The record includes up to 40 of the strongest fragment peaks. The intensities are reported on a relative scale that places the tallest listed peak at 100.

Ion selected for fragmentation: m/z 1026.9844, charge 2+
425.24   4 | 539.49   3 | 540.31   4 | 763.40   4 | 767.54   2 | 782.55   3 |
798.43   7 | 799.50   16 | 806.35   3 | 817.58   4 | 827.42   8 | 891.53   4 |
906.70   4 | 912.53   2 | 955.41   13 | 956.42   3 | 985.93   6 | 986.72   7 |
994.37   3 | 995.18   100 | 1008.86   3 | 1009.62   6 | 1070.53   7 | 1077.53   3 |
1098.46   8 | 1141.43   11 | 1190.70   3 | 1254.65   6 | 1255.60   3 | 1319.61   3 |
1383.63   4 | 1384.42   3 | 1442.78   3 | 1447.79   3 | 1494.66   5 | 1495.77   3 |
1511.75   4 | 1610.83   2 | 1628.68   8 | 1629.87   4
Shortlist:
* AGINSVQELADKSEADMM[+15.9949]K, 0.60
* AGINSVQELADKSEADM[+15.9949]MK, 0.40
Assigned peaks for the first candidate: 540.31 y4, 827.42 y7, 955.41 y8, 1070.53 y9, 1141.43 y10, 1254.65 y11, 1383.63 y12, 1511.75 y13, 906.70 y16++, 799.50 b8, 912.53 b9, 1098.46 b11, 1442.78 b14, 1628.68 b16, 1494.66 y13-NH3, 782.55 b8-NH3, 956.42 y8 13C, 1255.60 y11 13C, 1629.87 b16 13C

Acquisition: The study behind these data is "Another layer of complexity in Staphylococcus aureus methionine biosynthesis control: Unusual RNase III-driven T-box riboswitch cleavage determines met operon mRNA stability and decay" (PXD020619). organism=Staphylococcus aureus subsp. aureus str. Newman. Protease: trypsin. Precursors were fragmented using CID. Expect fragment mass errors of up to 0.5 m/z.